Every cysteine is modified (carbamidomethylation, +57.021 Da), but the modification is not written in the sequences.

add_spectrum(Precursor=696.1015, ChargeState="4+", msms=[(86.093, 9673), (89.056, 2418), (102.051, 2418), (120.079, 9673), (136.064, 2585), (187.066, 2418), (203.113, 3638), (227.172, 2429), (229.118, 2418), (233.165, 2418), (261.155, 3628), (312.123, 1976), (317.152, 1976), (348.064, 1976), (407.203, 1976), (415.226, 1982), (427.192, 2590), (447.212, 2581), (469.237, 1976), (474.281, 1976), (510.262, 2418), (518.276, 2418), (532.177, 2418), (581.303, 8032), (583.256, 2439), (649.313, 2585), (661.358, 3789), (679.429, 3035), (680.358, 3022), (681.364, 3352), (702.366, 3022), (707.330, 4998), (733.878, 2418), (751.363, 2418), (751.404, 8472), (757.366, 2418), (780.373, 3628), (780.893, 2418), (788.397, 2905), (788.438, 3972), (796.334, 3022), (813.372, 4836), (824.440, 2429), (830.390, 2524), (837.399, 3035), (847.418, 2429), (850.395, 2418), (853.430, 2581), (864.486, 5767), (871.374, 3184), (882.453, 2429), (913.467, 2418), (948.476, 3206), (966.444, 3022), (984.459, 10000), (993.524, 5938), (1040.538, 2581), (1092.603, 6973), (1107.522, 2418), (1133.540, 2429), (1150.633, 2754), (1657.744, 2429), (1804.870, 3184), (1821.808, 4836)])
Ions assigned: 120.079 [immonium F], 510.262 [y4], 532.177 [b5], 581.303 [y5], 680.358 [y6], 733.878 [y14++], 751.404 [y7], 864.486 [y8], 871.374 [b8], 966.444 [b9-H2O], 984.459 [b9], 993.524 [y9], 1092.603 [y10]
Putative peptide: DCAGQPELIFIATGSEVELAVAAYEK (prob. 90%)
Modifications: only the fixed ones; Molecular formula: C123H193N29O42S; Calculated mass: 2780.3579 Da; Backbone bonds with an ion: 11 of 25; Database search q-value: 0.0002; Species: Escherichia coli

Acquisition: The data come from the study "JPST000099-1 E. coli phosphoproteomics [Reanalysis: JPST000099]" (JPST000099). The sample is from Escherichia coli. The sample: extract: phosphopeptide enrichment. For digestion, trypsin was used. Spectra from TripleTOF 5600.